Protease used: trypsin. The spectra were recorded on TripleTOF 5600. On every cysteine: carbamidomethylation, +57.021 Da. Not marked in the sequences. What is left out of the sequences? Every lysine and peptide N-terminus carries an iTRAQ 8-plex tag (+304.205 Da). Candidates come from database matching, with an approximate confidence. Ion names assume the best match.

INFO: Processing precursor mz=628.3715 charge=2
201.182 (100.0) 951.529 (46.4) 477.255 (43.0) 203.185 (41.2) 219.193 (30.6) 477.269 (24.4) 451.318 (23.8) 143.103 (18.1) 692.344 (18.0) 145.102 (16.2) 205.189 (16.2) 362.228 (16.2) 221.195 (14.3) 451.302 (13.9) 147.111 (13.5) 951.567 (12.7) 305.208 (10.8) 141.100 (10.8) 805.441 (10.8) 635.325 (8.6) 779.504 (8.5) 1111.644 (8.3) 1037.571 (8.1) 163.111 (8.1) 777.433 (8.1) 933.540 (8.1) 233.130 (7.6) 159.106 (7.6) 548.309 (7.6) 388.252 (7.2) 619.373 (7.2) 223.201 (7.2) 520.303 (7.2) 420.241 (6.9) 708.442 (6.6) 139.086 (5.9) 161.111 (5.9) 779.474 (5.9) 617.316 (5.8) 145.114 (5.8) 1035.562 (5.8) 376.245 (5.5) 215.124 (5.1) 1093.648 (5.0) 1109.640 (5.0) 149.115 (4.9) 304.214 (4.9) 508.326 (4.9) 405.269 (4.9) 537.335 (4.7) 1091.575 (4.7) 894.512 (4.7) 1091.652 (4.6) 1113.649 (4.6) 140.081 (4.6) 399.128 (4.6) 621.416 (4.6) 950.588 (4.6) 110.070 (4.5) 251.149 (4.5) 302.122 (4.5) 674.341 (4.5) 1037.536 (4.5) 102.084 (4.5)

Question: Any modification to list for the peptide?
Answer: Modifications to report: none.

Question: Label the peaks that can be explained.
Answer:
ion	m/z
y1	451.318
y3	621.416
y4	708.442
y5	779.504
y6	894.512
b1	362.228
b2	477.255
b3	548.309
b4	635.325
b5	692.344
b6	805.441
b4-H2O	617.316
b5-H2O	674.341
a3	520.303
a6	777.433
parent-H2O^2	619.373
whole tag	305.208

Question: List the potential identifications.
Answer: GDASGLK
Est. probability: 0.99
Other possibilities: n/a